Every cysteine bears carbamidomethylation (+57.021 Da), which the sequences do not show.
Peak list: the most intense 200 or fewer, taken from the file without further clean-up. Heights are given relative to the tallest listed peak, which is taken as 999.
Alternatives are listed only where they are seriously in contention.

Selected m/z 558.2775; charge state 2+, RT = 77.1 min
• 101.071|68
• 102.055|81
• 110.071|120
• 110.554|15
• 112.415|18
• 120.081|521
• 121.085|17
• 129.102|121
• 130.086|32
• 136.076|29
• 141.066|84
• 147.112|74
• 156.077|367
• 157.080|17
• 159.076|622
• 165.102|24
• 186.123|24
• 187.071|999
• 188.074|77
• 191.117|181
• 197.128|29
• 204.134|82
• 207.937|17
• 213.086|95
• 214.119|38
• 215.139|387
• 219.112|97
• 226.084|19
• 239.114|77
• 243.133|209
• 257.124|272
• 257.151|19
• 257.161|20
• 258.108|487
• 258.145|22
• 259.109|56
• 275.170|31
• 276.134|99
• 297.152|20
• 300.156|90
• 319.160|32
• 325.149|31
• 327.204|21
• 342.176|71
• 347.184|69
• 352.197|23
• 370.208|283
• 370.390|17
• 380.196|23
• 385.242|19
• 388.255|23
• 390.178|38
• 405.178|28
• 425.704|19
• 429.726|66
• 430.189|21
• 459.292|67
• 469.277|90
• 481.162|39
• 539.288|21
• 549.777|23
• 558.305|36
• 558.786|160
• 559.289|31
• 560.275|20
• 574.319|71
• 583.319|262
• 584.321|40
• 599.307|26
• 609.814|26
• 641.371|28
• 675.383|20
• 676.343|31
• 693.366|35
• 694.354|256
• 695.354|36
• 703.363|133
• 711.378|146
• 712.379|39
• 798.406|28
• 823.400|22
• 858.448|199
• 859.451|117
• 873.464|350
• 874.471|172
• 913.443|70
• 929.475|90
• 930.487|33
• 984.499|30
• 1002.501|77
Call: DAAFQNVLTH
Certainty: near certain
Chemical formula: C49H74N14O16; Matched intensity: 70%; Cleavages seen: 8 of 9; Protein's organism: Homo sapiens; Residues whose order the peaks leave open: D1-A2
Fragment ions:
187.071	b2
159.076	a2
120.081	Imm-F
258.108	b3
215.139	internal LT
156.077	y1
370.208	y3
257.124	y2
583.319	y5
694.354	y6-NH3
858.448	y7
191.117	internal AF-CO
711.378	y6
110.071	Imm-H
859.451	y7 13C
276.134	internal FQ
219.112	internal AF
469.277	y4
929.475	y8
188.074	b2 13C
239.114	y2-H2O
342.176	internal QNV
347.184	y6-H2O²⁺
101.071	Imm-Q
429.726	y7²⁺
259.109	b3 13C
584.321	y5 13C
712.379	y6 13C
390.178	internal FQN
214.119	internal NV
695.354	y6-NH3 13C
693.366	y6-H2O
197.128	internal LT-H2O
405.178	b4
186.123	internal NV-CO
352.197	y3-H2O
327.204	internal NVL
157.080	y1 13C
121.085	Imm-F 13C

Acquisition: The origin of the sample is Homo sapiens. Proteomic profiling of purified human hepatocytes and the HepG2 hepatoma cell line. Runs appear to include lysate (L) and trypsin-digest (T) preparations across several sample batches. Experimental condition: method: Q Exactive, LC-MS/MS. Which fragmentation method? HCD.